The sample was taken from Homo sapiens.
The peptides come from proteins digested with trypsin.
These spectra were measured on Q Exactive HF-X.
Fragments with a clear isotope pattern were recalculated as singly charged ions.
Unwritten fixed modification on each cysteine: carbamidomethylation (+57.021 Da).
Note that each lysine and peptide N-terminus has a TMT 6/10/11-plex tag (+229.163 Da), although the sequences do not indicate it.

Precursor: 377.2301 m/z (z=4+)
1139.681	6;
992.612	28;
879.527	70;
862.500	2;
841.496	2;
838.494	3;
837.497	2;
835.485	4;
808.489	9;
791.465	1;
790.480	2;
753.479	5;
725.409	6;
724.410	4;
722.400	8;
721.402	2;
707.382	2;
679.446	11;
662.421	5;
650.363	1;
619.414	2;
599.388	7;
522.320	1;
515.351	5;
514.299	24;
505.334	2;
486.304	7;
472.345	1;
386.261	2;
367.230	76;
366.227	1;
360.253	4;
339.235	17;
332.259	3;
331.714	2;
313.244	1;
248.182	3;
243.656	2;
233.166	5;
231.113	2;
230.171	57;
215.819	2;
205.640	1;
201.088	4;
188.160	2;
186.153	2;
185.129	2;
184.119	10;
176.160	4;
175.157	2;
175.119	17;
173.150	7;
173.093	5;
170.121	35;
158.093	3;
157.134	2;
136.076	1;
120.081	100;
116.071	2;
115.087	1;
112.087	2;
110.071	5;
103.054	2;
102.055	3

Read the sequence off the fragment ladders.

The precursor's neutral mass is 1504.891 Da, given m/z 377.2301 and charge 4+.

The y ions, taken from the C-terminus, build up from water plus a proton (19.018):
y1 175.119: +156.101 = R
y3 679.446: +504.327 = a gap (could be F + K(+229.16), in either order)
y4 808.489: +129.043 = E
y5 879.527: +71.038 = A
y6 992.612: +113.085 = L/I
y7 1139.681: +147.069 = F
What is left from the last y ion to MH+: 366.22 = H with the terminal +229.16

Stepping through the b ions from the N-terminus, beginning from a proton (1.007):
b1 367.230: +366.223 = H with the terminal +229.16
b2 514.299: +147.069 = F

These steps get as far as HFLAE<gap 504.327>R, leaving the gaps open. L is written for L/I.

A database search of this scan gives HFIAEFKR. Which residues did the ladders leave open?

FK[TMT6plex] weighs 504.326, for the gap of 504.327.
The peptide's calculated mass is 1504.892 Da.

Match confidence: confident, 99%
Peak assignments: [(102.06, "imm(E)"), (110.07, "imm(H)"), (112.09, "imm(R-NH3)"), (120.08, "imm(F)"), (157.13, "internal-IA-CO"), (158.09, "y1-NH3"), (173.09, "internal-AE-CO"), (175.12, "y1"), (184.12, "b1++"), (185.13, "internal-IA"), (201.09, "internal-AE"), (230.17, "intact tag"), (331.71, "y3-NH3++"), (339.24, "a1"), (367.23, "b1"), (486.30, "a2"), (505.33, "internal-FK"), (514.30, "b2"), (515.35, "y2-NH3"), (599.39, "a3"), (662.42, "y3-NH3"), (679.45, "y3"), (790.48, "y4-H2O"), (791.47, "y4-NH3"), (808.49, "y4"), (862.50, "y5-NH3"), (879.53, "y5"), (992.61, "y6"), (1139.68, "y7")]